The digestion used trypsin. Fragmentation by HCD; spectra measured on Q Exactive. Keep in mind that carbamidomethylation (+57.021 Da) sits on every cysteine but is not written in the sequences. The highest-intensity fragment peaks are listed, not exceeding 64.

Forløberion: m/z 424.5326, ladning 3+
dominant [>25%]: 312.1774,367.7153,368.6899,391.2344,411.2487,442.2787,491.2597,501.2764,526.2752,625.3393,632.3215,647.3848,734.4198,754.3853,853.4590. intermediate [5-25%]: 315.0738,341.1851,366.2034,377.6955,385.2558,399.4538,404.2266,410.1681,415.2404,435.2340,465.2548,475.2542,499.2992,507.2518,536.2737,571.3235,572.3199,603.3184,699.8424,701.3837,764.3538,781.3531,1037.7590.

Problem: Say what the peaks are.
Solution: 312.1774 is y2, 411.2487 is y3, 526.2752 is y4, 625.3393 is y5, 754.3853 is y6, 377.6955 is y6 2+, 853.4590 is y7, 507.2518 is y8 2+, 368.6899 is y6-H2O 2+

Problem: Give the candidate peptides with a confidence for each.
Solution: NGSCVEVDVHR, confident